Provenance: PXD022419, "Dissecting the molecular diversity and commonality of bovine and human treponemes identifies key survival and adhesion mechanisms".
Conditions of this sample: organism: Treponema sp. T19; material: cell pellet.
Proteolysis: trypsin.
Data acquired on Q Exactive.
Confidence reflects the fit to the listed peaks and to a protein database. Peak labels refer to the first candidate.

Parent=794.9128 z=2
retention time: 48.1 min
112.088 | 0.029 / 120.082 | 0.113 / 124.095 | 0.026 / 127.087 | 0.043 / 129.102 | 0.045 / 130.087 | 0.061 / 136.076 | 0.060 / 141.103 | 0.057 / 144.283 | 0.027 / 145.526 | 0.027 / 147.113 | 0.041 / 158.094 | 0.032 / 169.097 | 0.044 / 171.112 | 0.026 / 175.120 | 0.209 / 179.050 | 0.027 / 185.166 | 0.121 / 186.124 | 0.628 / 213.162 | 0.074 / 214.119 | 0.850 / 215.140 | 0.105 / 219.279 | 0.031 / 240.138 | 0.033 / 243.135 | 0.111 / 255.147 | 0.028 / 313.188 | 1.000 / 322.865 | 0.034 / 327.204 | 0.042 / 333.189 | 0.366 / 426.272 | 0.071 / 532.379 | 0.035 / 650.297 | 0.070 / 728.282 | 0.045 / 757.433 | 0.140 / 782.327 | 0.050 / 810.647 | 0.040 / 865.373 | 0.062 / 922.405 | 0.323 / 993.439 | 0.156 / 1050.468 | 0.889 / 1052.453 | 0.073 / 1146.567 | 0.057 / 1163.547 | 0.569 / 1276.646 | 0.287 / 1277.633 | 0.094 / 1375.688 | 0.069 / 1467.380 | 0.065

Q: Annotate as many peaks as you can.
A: y1 175.12, y6 650.30, y8 865.37, y9 922.41, y10 993.44, y11 1050.47, y12 1163.55, y13 1276.65, y14 1375.69, b2 214.12, b3 313.19, b4 426.27, y1-NH3 158.09, a2 186.12, int LG 171.11, int VI-CO 185.17, int VI 213.16, imm R-NH3 112.09

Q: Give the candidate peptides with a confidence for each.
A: NVVILGAGNTAM[Oxidation]DAAR - 0.99